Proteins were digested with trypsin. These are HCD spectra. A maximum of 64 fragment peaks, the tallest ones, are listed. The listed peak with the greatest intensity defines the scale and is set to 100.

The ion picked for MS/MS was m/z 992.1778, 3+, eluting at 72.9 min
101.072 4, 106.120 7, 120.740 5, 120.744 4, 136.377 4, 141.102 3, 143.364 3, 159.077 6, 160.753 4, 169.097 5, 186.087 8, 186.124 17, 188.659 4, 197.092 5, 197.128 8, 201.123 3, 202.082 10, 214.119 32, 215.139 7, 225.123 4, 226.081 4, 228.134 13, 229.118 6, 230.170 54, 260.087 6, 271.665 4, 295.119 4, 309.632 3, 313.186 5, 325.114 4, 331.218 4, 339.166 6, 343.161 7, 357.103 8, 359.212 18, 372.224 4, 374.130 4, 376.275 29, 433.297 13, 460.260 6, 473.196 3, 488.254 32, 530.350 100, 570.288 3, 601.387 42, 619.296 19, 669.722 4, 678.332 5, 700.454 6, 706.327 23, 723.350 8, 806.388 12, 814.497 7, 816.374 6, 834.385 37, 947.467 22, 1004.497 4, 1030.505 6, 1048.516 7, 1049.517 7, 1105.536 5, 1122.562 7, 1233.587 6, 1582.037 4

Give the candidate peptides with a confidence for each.
[TMT6plex]-EEMSQLTGQNSGDVNVEINVAPGK[TMT6plex]
Reliability: firm, 99%
Could also be: none in contention

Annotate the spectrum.
imm(Q) = 101.072; int. AP-CO = 141.102; int. TG = 159.077; int. AP = 169.097; int. GQ = 186.087; int. VN-CO = 186.124; int. LT-H2O = 197.128; int. VE-CO = 201.123; int. NS = 202.082; int. VN = 214.119; int. LT = 215.139; int. IN = 228.134; int. VE = 229.118; tag ion = 230.170; int. SGD = 260.087; int. VNV = 313.186; a1 = 331.218; int. NVE = 343.161; b1 = 359.212; int. NSGD = 374.130; y1 = 376.275; y2 = 433.297; a2 = 460.260; b2 = 488.254; y3 = 530.350; y4 = 601.387; b3 = 619.296; a4 = 678.332; y5 = 700.454; b4 = 706.327; a5 = 806.388; y6 = 814.497; b5-H2O = 816.374; b5 = 834.385; b6 = 947.467; b7-H2O = 1030.505; b7 = 1048.516; b7 M+1 = 1049.517; b8 = 1105.536; b9 = 1233.587